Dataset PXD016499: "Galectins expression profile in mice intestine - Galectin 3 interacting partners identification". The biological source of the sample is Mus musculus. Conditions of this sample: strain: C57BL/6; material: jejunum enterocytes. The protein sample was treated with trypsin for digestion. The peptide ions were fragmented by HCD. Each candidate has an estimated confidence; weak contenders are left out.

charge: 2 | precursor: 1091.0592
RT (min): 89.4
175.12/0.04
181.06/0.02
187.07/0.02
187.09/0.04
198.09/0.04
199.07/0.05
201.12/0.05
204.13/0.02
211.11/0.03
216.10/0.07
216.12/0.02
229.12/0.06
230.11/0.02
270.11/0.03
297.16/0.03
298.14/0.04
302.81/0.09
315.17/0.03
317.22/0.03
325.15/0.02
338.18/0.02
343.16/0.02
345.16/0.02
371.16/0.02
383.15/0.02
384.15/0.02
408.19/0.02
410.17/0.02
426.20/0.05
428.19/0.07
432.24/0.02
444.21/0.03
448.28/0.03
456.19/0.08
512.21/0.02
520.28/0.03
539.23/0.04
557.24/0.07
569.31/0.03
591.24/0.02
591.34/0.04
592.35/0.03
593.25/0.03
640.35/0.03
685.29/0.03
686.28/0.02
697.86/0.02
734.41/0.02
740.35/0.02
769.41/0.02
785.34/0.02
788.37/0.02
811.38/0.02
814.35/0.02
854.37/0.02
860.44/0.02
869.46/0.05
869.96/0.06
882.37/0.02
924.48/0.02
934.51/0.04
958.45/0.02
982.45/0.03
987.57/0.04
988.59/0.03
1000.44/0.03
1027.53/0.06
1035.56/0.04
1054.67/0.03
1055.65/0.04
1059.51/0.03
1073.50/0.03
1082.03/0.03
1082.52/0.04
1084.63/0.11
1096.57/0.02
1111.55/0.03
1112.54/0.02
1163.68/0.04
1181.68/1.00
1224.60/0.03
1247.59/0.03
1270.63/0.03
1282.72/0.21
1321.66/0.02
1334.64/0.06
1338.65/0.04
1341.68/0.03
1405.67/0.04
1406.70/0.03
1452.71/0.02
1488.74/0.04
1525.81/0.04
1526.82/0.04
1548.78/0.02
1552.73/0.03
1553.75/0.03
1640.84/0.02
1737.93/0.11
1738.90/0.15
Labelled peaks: 448.28 y4, 987.57 y9, 1084.63 y10, 1181.68 y11, 591.34 y11++, 1282.72 y12, 1640.84 y14, 1737.93 y15, 869.46 y15++, 229.12 b2, 444.21 b4, 1000.44 b8, 1163.68 y11-H2O, 924.48 y16-H2O++, 211.11 b2-H2O, 298.14 b3-H2O, 426.20 b4-H2O, 882.37 b7-NH3, 201.12 a2, 270.11 PD[Carbamidomethyl] internal, 297.16 VSQ-H2O internal, 315.17 VSQ internal, 456.19 PD[Carbamidomethyl]W internal, 520.28 PPPEV internal, 869.96 y15++ isotope
Possible identities:
#1 EVSQPD[Carbamidomethyl]WTPPPEVTLSLTK	35%
Precursor neutral mass: 2180.104 Da